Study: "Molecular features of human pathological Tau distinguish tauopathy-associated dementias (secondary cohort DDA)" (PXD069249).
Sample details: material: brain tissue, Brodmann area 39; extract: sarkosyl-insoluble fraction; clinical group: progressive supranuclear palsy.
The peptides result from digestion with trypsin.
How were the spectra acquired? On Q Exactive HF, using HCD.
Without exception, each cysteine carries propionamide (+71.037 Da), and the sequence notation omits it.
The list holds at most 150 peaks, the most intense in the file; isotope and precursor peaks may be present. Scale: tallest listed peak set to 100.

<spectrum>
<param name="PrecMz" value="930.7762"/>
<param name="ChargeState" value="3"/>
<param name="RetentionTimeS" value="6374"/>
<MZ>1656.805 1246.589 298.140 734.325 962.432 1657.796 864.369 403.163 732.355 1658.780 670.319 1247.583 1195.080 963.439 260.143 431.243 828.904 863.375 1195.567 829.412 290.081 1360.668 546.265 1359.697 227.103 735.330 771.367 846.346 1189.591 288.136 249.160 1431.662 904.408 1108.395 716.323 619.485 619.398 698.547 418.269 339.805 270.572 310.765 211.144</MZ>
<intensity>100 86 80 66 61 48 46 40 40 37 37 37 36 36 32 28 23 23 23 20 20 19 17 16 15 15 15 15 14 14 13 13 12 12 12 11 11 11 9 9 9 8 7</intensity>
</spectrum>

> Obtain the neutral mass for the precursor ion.
Multiplying (m/z − 1.00728) by 3 gives a neutral mass of 2789.307 Da.

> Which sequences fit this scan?
ICDPGLTSFEPEALGNLVEGMDFHK
Estimated confidence: 99%

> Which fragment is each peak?
- EP internal, 227.103
- a2, 260.143
- b2, 288.136
- CD internal, 290.081
- PEA internal, 298.140
- b3, 403.163
- y3, 431.243
- y4, 546.265
- b6, 670.319
- y6-H2O, 716.323
- y6, 734.325
- y6 M+1, 735.330
- b7, 771.367
- y15(2+), 828.904
- y15(2+) M+1, 829.412
- y7-NH3, 846.346
- y7, 863.375
- y8, 962.432
- y8 M+1, 963.439
- y11, 1246.589
- y11 M+1, 1247.583
- b13, 1431.662
- y15, 1656.805
- y15 M+1, 1657.796

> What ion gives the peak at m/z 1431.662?
The peak at m/z 1431.662 belongs to b13, i.e. the first 13 residues (ICDPGLTSFEPEA), charge 1+.

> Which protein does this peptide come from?
Calcium/calmodulin-dependent protein kinase type II subunit gamma (CAMK2G, Q13555), residues 452 to 476.

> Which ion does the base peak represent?
Ion y15 is the peak at m/z 1656.805: the last 15 residues (PEALGNLVEGMDFHK), charge 1+.